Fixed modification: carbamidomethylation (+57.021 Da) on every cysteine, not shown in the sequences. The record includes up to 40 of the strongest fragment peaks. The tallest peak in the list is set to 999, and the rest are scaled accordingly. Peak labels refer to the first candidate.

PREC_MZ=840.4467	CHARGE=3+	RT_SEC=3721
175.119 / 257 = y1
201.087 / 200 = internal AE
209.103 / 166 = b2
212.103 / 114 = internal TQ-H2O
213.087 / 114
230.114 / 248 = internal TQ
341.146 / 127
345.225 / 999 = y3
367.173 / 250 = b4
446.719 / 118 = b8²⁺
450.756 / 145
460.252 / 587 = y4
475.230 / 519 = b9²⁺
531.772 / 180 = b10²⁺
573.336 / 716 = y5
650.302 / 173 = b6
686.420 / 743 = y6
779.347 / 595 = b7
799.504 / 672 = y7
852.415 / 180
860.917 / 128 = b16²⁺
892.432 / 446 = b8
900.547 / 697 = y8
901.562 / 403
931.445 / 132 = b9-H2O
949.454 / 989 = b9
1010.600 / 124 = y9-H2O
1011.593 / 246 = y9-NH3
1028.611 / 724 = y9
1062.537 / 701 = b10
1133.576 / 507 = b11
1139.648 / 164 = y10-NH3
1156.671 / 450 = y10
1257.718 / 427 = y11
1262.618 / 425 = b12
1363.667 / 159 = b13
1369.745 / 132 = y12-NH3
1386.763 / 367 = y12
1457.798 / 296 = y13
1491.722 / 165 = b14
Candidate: HAGTPWELGLAETQQTLLLN[Deamidated]GLR
Est. probability: 99%
PTMs: deamidation on N20
Elemental formula: C112H179N31O35
Theoretical neutral mass: 2518.3180 Da
Precursor mass error: +0.1 ppm
Source protein: Glutamate synthase [NADPH] large chain (gltB1, Q0K672)
Position in protein: 1129-1151
Protein's organism: Cupriavidus necator

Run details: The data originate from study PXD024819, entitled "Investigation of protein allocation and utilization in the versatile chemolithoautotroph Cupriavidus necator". Sample source (organism): Cupriavidus necator H16. Experimental condition: strain: H16 (DSM 428); genome: GCA_000009285.2; material: whole cells; setting: chemostat steady state; medium: minimal medium, ammonium limitation (fructose carbon source); dilution rate: 0.25 per hour. Proteins were subjected to digestion with trypsin. Fragmentation was carried out by HCD, with Q Exactive HF as the instrument.